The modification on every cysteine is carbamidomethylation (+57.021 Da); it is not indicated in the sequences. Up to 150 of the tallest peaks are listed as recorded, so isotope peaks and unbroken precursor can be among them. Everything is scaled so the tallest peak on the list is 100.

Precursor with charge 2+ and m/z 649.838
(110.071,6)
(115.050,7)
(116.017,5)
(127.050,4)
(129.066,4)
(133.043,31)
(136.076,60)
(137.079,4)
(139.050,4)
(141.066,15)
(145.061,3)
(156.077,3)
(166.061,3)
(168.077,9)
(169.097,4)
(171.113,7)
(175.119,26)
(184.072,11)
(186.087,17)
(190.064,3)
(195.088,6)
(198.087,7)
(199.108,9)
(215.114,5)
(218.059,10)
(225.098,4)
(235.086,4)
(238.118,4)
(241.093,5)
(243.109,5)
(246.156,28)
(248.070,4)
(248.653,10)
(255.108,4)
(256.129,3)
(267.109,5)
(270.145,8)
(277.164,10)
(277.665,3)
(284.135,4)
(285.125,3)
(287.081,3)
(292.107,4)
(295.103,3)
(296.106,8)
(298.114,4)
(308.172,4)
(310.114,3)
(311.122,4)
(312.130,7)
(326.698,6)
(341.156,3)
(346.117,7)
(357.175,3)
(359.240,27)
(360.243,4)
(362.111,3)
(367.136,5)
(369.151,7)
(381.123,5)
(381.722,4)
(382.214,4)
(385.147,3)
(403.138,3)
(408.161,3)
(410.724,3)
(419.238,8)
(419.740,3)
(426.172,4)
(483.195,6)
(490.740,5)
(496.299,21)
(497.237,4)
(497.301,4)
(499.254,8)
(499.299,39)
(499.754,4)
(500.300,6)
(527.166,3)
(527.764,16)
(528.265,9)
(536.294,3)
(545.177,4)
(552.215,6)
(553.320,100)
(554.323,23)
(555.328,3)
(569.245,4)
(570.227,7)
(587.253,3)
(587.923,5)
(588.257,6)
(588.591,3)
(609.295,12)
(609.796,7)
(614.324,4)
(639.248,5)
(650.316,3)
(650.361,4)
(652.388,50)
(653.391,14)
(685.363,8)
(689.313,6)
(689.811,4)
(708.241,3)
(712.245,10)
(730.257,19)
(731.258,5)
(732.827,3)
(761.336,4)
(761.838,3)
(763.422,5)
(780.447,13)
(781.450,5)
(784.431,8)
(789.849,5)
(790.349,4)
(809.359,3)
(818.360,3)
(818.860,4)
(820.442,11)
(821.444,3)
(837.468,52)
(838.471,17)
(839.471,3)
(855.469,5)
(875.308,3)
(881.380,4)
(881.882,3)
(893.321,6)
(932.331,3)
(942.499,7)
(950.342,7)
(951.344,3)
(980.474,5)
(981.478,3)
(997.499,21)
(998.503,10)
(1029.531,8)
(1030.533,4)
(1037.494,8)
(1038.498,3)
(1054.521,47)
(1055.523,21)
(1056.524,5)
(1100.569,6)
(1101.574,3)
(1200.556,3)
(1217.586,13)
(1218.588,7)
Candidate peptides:
1. TPASSAVADPNIR: very strong, 99%
Mods: none | Chemical formula: C54H91N17O20 | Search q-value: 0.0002 | Organism: Phaffia rhodozyma | Residues the ladder does not order: T1-P2, V7-D9, P10-I12
What each peak is:
171.113 a2
175.119 y1
199.108 b2
270.145 b3
357.175 b4
497.237 b6-18
499.299 y4
500.300 y4 isotope
784.431 y7
855.469 y8
942.499 y9
1029.531 y10
1030.533 y10 isotope
1100.569 y11
1101.574 y11 isotope

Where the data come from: Sample source (organism): Phaffia rhodozyma. The sample: strain: CBS 6938; material: cells; time: 12 h culture; extract: K-ε-GG ubiquitin remnant peptide enrichment. The proteins had been digested by trypsin. Note that the data were acquired on Q Exactive HF-X with HCD fragmentation.